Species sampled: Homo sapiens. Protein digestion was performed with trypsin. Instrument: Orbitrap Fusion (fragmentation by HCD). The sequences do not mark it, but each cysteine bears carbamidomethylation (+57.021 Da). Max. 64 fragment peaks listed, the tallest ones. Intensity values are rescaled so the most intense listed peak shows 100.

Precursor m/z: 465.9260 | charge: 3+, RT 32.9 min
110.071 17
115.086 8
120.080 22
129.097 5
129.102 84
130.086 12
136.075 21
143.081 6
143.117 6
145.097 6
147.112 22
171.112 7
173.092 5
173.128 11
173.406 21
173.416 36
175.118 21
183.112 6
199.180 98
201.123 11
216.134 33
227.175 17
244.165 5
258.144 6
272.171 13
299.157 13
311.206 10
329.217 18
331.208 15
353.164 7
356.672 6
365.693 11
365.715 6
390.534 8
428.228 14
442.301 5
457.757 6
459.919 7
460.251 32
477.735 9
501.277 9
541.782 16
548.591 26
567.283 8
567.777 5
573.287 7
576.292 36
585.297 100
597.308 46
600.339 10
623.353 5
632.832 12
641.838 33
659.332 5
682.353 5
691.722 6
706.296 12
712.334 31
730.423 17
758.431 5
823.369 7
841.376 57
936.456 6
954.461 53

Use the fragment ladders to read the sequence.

The precursor m/z of 465.9260 at charge 3+ translates to a neutral mass of 1394.756 Da.

From a start of water plus a proton (19.018), the y ions read from the C-terminal end:
y1 175.118: +156.100 = R
y(n) 331.208: +156.090 = a gap, perhaps R, or G + V
y(n) 460.251: +129.043 = E
y(n) 597.308: +137.057 = H
y(n) 712.334: +115.026 = perhaps D
y(n) 841.376: +129.042 = E
y(n) 954.461: +113.085 = L/I
From: last y ion; to: whole peptide (MH+); difference: 441.30 = unidentified residues

b fragments, read from the N-terminus, starting with one proton (1.007):
b2 227.175: +226.168 = perhaps L/I + L/I
b4 442.301: +215.126 = a gap, perhaps K + S

Partial sequence: [gap 226.168][gap 215.126]LE[gap 115.026]HE[gap 156.090]R. L stands for leucine or isoleucine, which have the same mass.

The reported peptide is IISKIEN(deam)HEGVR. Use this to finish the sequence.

II accounts for the 226.168 gap (calc. 226.168).
SK accounts for the 215.126 gap (calc. 215.127).
N(deam) accounts for the 115.026 gap (calc. 115.027).
GV accounts for the 156.090 gap (calc. 156.090).
The whole peptide comes to 1394.752 Da, against 1394.756 measured.

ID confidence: firm, 99%
What each peak is: {"y10^2+": 585.30, "a2": 199.18, "y7": 841.38, "y8": 954.46, "y5": 597.31, "y10-18^2+": 576.29, "SK internal": 216.13, "y11^2+": 641.84, "y4": 460.25, "y6": 712.33, "y1": 175.12, "ISK internal": 329.22, "b2": 227.18, "imm. H": 110.07, "y9^2+": 541.78, "y3": 331.21, "y11^3+": 428.23, "y5^2+": 299.16, "y11-18^2+": 632.83, "IS internal": 201.12, "IS-28 internal": 173.13, "ISK-18 internal": 311.21, "y8^2+": 477.74, "y10^3+": 390.53, "p-18^3+": 459.92, "y7-18": 823.37, "y6^2+": 356.67, "IS-18 internal": 183.11, "y8-18": 936.46, "b4": 442.30}